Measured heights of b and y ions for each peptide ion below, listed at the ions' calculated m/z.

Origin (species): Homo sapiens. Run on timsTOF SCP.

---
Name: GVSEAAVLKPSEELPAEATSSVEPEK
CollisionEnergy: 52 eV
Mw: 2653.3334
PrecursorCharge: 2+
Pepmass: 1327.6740
ms2:
  - peak_mz: 373.208
    intensity: 44
    assignment: "y3"
  - peak_mz: 502.251
    intensity: 87
    assignment: "y4"
  - peak_mz: 515.246
    intensity: 100
    assignment: "b6"
  - peak_mz: 614.314
    intensity: 30
    assignment: "b7"
  - peak_mz: 727.398
    intensity: 55
    assignment: "b8"
  - peak_mz: 775.383
    intensity: 85
    assignment: "y7"
  - peak_mz: 947.468
    intensity: 66
    assignment: "y9"
  - peak_mz: 1147.548
    intensity: 56
    assignment: "y11"
  - peak_mz: 1486.727
    intensity: 12
    assignment: "y14"

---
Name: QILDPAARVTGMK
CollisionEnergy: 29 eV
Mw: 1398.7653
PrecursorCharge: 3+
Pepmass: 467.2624
ms2:
  - peak_mz: 278.153
    intensity: 10
    assignment: "y2"
  - peak_mz: 335.175
    intensity: 7
    assignment: "y3"
  - peak_mz: 381.718
    intensity: 27
    assignment: "y7++"
  - peak_mz: 417.237
    intensity: 14
    assignment: "y8++"
  - peak_mz: 436.222
    intensity: 21
    assignment: "y4"
  - peak_mz: 465.763
    intensity: 100
    assignment: "y9++"
  - peak_mz: 523.277
    intensity: 39
    assignment: "y10++"
  - peak_mz: 535.291
    intensity: 23
    assignment: "y5"
  - peak_mz: 579.819
    intensity: 40
    assignment: "y11++"
  - peak_mz: 627.337
    intensity: 20
    assignment: "b12++"
  - peak_mz: 636.361
    intensity: 18
    assignment: "y12++"
  - peak_mz: 691.392
    intensity: 6
    assignment: "y6"
  - peak_mz: 762.429
    intensity: 17
    assignment: "y7"
  - peak_mz: 833.466
    intensity: 19
    assignment: "y8"
  - peak_mz: 930.519
    intensity: 19
    assignment: "y9"
  - peak_mz: 1045.546
    intensity: 4
    assignment: "y10"

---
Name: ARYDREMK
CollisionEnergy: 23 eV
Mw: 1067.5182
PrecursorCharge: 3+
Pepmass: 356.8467
ms2:
  - peak_mz: 278.153
    intensity: 16
    assignment: "y2"
  - peak_mz: 282.152
    intensity: 25
    assignment: "y4++"
  - peak_mz: 331.672
    intensity: 27
    assignment: "b5++"
  - peak_mz: 391.209
    intensity: 20
    assignment: "b3"
  - peak_mz: 396.193
    intensity: 100
    assignment: "b6++"
  - peak_mz: 421.197
    intensity: 46
    assignment: "y6++"
  - peak_mz: 461.714
    intensity: 28
    assignment: "b7++"
  - peak_mz: 499.248
    intensity: 11
    assignment: "y7++"
  - peak_mz: 506.236
    intensity: 26
    assignment: "b4"
  - peak_mz: 563.297
    intensity: 10
    assignment: "y4"
  - peak_mz: 662.337
    intensity: 17
    assignment: "b5"
  - peak_mz: 678.324
    intensity: 12
    assignment: "y5"
  - peak_mz: 791.379
    intensity: 28
    assignment: "b6"
  - peak_mz: 841.387
    intensity: 14
    assignment: "y6"

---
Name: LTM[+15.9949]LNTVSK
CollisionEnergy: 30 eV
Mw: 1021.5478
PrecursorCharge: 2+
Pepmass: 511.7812
ms2:
  - peak_mz: 333.213
    intensity: 34
    assignment: "y3"
  - peak_mz: 362.174
    intensity: 86
    assignment: "b3"
  - peak_mz: 434.261
    intensity: 55
    assignment: "y4"
  - peak_mz: 475.258
    intensity: 71
    assignment: "b4"
  - peak_mz: 548.304
    intensity: 86
    assignment: "y5"
  - peak_mz: 589.301
    intensity: 70
    assignment: "b5"
  - peak_mz: 661.388
    intensity: 80
    assignment: "y6"
  - peak_mz: 690.349
    intensity: 45
    assignment: "b6"
  - peak_mz: 808.423
    intensity: 100
    assignment: "y7"
  - peak_mz: 909.471
    intensity: 54
    assignment: "y8"